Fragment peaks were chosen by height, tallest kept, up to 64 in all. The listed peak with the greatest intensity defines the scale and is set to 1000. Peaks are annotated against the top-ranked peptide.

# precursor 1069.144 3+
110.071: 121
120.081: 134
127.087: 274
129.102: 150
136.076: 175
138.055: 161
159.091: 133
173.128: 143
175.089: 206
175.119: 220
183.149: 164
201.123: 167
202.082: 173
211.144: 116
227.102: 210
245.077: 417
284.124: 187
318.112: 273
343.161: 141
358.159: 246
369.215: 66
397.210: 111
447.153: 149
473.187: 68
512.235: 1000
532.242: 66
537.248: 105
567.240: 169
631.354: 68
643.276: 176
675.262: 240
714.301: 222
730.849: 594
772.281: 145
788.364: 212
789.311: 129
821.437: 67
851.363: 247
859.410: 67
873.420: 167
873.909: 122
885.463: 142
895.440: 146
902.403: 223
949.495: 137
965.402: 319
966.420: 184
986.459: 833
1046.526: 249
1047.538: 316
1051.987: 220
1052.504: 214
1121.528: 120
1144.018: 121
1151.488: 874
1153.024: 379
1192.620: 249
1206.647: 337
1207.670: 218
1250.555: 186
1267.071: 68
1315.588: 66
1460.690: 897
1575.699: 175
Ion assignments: 175.119 y1 +R, 567.240 y4 +C[Carbamidomethyl]MT, 284.124 y4^2, 714.301 y5 +F, 851.363 y6 +H, 965.402 y7 +N, 1151.488 y8 +W, 1250.555 y9 +V, 1460.690 y11 +PL, 730.849 y11^2, 1575.699 y12 +D, 788.364 y12^2, 873.420 y14^2 +GL, 986.459 y16^2 +PE, 1051.987 y17^2 +M, 318.112 b3 +AMD, 447.153 b4 +E, 675.262 b6 +LD, 789.311 b7 +N, 902.403 b8 +I, 1144.018 y19-17^2, 772.281 b7-17, 175.089 a2, 173.128 IS-28 internal, 183.149 PL-28 internal, 201.123 IS internal, 202.082 SN internal, 211.144 PL internal, 227.102 PE internal, 245.077 DE internal, 343.161 LDN internal, 358.159 DEL internal, 397.210 PEGL internal, 473.187 DELD internal, 512.235 PEGLD internal, 110.071 Imm-H, 120.081 Imm-F, 159.091 Imm-W
Sequences that fit:
- AMDELDNISNMPEGLDPLVWNHFC[Carbamidomethyl]MTR (near certain, 99%)
Mods: carbamidomethylation on C24
Chemical formula: C137H209N37O44S4
Explained intensity: 71%
Backbone bonds with an ion: 17 of 26
Species: Homo sapiens

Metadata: Taxon: Homo sapiens. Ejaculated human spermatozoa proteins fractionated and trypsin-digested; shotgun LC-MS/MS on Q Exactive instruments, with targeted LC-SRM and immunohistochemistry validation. Sample details: material: ejaculated spermatozoa. Enzyme used for proteolysis: trypsin. Fragmentation by HCD.